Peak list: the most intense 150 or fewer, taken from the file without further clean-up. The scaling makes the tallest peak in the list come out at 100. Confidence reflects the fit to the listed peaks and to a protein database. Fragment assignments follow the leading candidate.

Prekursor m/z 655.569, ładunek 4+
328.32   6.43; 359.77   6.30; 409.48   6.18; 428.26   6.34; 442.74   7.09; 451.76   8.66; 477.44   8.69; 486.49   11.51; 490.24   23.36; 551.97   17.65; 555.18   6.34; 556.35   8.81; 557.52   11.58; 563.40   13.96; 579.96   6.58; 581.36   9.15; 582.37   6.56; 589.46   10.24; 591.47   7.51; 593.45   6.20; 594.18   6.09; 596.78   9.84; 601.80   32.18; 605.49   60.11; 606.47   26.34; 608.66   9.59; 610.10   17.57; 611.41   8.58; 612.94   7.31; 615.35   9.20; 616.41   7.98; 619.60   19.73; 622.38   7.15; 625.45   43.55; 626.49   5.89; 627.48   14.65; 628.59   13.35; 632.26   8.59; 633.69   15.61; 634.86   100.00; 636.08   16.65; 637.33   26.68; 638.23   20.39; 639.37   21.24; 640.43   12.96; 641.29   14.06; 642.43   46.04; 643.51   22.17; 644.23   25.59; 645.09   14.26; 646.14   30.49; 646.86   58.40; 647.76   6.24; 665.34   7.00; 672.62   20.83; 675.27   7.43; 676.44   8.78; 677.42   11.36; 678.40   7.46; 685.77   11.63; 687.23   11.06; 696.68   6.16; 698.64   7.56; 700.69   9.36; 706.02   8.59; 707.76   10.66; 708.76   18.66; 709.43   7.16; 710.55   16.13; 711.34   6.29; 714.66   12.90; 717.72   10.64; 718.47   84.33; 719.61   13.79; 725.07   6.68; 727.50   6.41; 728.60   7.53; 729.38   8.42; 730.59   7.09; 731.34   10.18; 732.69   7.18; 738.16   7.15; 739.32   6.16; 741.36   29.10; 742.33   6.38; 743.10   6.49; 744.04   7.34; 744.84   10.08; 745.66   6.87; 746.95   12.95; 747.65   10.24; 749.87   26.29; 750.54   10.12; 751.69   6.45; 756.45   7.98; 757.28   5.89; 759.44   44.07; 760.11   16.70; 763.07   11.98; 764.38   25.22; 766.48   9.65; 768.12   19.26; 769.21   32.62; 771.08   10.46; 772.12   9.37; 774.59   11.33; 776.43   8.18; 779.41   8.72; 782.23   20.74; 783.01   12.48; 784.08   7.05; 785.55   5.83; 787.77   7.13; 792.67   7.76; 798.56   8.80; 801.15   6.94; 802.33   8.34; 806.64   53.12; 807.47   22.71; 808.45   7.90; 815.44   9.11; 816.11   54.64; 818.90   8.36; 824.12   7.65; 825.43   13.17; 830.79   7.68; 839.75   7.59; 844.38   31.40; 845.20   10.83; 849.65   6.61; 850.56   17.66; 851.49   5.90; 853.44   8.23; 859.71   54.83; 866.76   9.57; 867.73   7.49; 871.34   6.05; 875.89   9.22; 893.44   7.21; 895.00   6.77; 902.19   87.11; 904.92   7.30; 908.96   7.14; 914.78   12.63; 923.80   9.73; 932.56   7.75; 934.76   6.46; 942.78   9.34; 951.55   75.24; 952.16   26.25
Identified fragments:
490.24  y4
605.49  y5 +D
718.47  y6 +L
932.56  y8 +DV
759.44  y13++
816.11  y14++ +L
859.71  y15++ +S
687.23  b7
646.14  b13++
714.66  b14++ +H
771.08  b15++ +L
844.38  b16++ +M[+15.9949]
902.19  b17++ +D
951.55  b18++ +V
634.86  b18+++
606.47  y5 isotope
719.61  y6 isotope
Peptide call: KPTSSDASQSLTSHLM[+15.9949]DVLDDVTR
Match confidence: 0.99
PTMs: oxidation on M16
Elemental formula: C107H179N31O43S
Monoisotopic mass: 2618.2494 Da
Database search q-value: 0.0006
Order not fixed by the main ion series: K1-A7, S8-Q9, T12-S13, D21-R24

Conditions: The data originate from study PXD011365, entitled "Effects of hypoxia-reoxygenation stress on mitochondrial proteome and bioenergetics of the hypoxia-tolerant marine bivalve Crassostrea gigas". Sample origin: Magallana gigas. Sample conditions: material: gill mitochondria. Proteins were cut into peptides with trypsin. These are CID spectra. Fragments were measured at unit resolution, so match them within 0.5 m/z.